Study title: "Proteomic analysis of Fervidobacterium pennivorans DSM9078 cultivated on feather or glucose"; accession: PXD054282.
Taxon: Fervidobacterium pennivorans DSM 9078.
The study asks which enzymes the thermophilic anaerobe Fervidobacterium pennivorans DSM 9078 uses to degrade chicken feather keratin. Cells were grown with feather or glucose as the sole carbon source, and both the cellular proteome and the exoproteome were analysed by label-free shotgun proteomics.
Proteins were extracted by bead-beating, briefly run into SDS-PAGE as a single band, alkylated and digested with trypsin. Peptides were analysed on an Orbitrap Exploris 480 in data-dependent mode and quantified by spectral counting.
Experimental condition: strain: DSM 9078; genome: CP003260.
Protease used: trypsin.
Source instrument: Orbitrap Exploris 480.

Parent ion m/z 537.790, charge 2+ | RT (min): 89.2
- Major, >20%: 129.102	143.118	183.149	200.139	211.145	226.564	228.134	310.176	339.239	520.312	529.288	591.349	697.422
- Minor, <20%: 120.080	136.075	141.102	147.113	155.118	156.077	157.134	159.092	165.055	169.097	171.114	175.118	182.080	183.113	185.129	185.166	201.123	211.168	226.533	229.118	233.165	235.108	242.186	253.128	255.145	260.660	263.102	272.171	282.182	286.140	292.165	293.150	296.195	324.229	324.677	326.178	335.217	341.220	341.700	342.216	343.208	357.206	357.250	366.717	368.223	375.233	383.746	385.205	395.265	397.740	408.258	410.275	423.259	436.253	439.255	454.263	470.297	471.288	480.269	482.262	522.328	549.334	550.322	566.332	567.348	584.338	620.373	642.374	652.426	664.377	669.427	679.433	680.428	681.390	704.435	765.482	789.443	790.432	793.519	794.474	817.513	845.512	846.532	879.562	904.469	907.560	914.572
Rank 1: GLDFLWAPR [highly likely]
Intensity explained: 15%
Bond coverage: 7 of 8
Taxon: Fervidobacterium pennivorans
Observed mass: 1073.565 Da
Ion assignments: 120.080 imm F; 143.118 a2; 159.092 imm W; 171.114 b2; 175.118 y1; 255.145 y2-NH3; 272.171 y2; 286.140 b3; 326.178 y3-NH3; 343.208 y3; 529.288 y4; 642.374 y5; 789.443 y6; 904.469 y7
Probable second peptide in the scan: NLLKDLPIIAPIKY (3+), giving 182.080 y1; 228.134 b2; 310.176 y2; 341.220 b3; 423.259 y3; 520.312 y4; 584.338 b5; 591.349 y5; 697.422 b6; 704.435 y6; 794.474 b7; 817.513 y7; 907.560 b8; 914.572 y8